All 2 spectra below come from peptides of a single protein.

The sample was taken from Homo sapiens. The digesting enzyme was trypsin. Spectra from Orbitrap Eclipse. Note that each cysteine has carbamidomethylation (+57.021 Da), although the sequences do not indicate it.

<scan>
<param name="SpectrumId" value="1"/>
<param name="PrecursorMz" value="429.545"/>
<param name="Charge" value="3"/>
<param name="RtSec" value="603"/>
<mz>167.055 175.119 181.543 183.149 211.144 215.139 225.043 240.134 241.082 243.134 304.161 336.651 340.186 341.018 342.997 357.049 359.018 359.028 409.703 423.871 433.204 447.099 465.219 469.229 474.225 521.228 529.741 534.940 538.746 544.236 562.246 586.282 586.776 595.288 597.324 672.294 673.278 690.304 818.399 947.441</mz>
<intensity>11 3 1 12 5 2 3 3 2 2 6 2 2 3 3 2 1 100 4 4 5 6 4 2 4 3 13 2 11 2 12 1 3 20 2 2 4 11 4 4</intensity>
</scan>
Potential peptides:
1. PLEEKQEEER, almost certain
Marked peaks: y1 at 175.12 | a2 at 183.15 | b2 at 211.14 | internal LE-CO at 215.14 | internal LE at 243.13 | y2 at 304.16 | y5-H2O(2+) at 336.65 | b3 at 340.19 | y6(2+) at 409.70 | precursor-NH3(3+) at 423.87 | y3 at 433.20 | y7-H2O(2+) at 465.22 | b4 at 469.23 | y7(2+) at 474.23 | y8-H2O(2+) at 529.74 | y8(2+) at 538.75 | y4-H2O at 544.24 | y4 at 562.25 | y9-H2O(2+) at 586.28 | y9-NH3(2+) at 586.78 | y9(2+) at 595.29 | b5 at 597.32 | y5-H2O at 672.29 | y5-NH3 at 673.28 | y5 at 690.30 | y6 at 818.40 | y7 at 947.44

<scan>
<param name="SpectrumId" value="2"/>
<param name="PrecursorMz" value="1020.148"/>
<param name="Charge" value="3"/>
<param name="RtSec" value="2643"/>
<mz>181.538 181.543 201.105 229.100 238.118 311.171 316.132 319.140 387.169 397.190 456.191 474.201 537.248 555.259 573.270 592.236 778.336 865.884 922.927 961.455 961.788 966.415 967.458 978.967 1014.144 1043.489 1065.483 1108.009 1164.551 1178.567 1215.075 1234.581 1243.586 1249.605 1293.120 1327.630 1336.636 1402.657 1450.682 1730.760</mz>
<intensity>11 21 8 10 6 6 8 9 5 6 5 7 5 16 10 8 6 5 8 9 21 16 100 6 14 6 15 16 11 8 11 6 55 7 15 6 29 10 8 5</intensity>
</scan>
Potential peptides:
1. GTPMSVGTLEEIIDDNHAIVSTSVGSEHY, almost certain
Marked peaks: internal PM-CO at 201.11 | internal PM at 229.10 | b3-H2O at 238.12 | internal PMS at 316.13 | y2 at 319.14 | b4 at 387.17 | b5-H2O at 456.19 | b5 at 474.20 | b6-H2O at 555.26 | b6 at 573.27 | y5 at 592.24 | y7 at 778.34 | y16(2+) at 865.88 | y9 at 966.42 | y27(3+) at 967.46 | y18(2+) at 978.97 | precursor-H2O(3+) at 1014.14 | y19(2+) at 1043.49 | y10 at 1065.48 | y20(2+) at 1108.01 | y21(2+) at 1164.55 | y11 at 1178.57 | y22(2+) at 1215.08 | y23-H2O(2+) at 1234.58 | y23(2+) at 1243.59 | y12 at 1249.61 | y24(2+) at 1293.12 | y25-H2O(2+) at 1327.63 | y25(2+) at 1336.64 | y27(2+) at 1450.68 | y16 at 1730.76

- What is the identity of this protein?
  26S proteasome regulatory subunit 4 (PSMC1, P62191).

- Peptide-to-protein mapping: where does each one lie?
  PLEEKQEEER (87-96), GTPMSVGTLEEIIDDNHAIVSTSVGSEHY (104-132).

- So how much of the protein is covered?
  The sequence coverage is 39 of 440 residues, equal to 9%.